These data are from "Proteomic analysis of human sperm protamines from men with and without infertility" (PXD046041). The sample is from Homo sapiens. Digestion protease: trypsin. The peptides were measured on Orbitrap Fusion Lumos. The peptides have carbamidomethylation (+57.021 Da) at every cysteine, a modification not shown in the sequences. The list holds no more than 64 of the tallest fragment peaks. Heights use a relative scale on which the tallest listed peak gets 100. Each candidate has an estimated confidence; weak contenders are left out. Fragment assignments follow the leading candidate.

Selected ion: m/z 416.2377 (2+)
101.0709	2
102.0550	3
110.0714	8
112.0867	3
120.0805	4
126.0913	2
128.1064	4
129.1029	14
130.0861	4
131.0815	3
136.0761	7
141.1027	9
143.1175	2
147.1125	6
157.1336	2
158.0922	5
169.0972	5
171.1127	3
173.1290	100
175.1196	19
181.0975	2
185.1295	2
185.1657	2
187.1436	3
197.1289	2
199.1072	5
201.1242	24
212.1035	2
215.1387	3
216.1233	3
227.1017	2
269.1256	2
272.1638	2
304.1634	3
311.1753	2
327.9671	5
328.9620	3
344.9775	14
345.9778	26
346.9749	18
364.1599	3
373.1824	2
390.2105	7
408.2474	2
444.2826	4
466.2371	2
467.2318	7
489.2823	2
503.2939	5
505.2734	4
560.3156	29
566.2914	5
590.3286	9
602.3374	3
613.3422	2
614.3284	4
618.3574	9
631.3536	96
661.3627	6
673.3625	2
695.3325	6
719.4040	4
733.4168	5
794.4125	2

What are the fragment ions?
175.1196 → y1+
390.2105 → y3+
503.2939 → y4+
560.3156 → y5+
631.3536 → y6+
201.1242 → b2+
272.1638 → b3+
158.0922 → y1-NH3+
373.1824 → y3-NH3+
613.3422 → y6-H2O+
614.3284 → y6-NH3+
311.1753 → b4-H2O+
173.1290 → a2+
143.1175 → int GL-CO
157.1336 → int IA-CO
171.1127 → int GL
185.1295 → int IA
187.1436 → int LT-CO
197.1289 → int LT-H2O
215.1387 → int LT
112.0867 → immonium R-NH3

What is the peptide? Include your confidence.
SIAGLTNR
Probability correct: 85%
Alternative assignments: TVAGSGIAR, probability 10%

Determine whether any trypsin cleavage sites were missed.
There are none.

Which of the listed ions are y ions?
y1, y3, y4, y5 and y6.

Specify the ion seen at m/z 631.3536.
The signal at m/z 631.3536 is annotated y6+: the last 6 residues (AGLTNR), charge 1+.